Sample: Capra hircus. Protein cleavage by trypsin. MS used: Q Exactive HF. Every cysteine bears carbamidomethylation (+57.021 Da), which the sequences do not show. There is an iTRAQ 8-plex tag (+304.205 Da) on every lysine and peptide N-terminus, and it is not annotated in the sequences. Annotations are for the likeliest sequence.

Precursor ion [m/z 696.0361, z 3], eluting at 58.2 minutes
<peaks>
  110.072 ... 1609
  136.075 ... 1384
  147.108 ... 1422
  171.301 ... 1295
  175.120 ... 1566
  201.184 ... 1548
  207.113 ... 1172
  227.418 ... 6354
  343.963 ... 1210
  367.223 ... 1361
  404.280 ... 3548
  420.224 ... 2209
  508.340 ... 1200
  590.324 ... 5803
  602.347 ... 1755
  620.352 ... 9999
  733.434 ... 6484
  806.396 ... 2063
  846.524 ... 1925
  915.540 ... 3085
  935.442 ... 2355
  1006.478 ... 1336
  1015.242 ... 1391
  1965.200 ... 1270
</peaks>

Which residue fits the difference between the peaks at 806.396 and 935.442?
gap=129.046; residue=glutamate (E); residue mass=129.043

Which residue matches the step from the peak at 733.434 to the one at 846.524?
Gap 113.090: leucine or isoleucine (L/I), residue mass 113.084.

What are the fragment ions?
ion	m/z
b3	620.352
b4	733.434
y6	590.324
b1	404.280
b6-18	915.540
y9	935.442
y4	420.224
y8	806.396
b5	846.524
b3-18	602.347
y1	175.120
y10	1006.478

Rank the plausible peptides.
VSEIISFAETDGLASSR, 99%

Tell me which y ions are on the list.
y1, y4, y6, y8, y9 and y10.